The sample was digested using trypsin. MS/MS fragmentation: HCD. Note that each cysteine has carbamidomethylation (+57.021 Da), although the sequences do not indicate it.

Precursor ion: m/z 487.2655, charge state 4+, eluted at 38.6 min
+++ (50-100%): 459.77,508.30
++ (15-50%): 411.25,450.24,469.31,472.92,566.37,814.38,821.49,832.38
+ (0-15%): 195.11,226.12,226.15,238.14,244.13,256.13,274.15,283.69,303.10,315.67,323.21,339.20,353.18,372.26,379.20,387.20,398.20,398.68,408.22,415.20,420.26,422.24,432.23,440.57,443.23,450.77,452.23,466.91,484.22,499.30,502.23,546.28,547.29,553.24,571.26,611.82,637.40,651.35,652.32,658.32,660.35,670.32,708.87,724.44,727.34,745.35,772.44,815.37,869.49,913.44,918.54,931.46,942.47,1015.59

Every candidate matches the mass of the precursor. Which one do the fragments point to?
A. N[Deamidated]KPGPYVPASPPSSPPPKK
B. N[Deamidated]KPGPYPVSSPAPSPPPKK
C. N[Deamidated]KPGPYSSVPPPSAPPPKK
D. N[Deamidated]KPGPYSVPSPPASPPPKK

Candidate C: N[Deamidated]KPGPYSSVPPPSAPPPKK.

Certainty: secure
Peak labels:
internal-PP 195.11
b2-H2O 226.12
internal-KP 226.15
b2 244.13
internal-PSA 256.13
y5++ 283.69
internal-PPK 323.21
y10+++ 339.20
internal-PPSA 353.18
y3 372.26
internal-PPPS 379.20
b4 398.20
y8++ 411.25
internal-PGPY 415.20
internal-PPPK 420.26
internal-PPPSA 450.24
y9-H2O++ 450.77
y9++ 459.77
y4 469.31
y10-H2O++ 499.30
internal-PGPYS 502.23
y10++ 508.30
internal-PPPSAP 547.29
y5 566.37
y6 637.40
b6 658.32
y7 724.44
b7-H2O 727.34
b7 745.35
b8-H2O 814.38
y8 821.49
b8 832.38
b9-H2O 913.44
y9 918.54
b9 931.46
y10 1015.59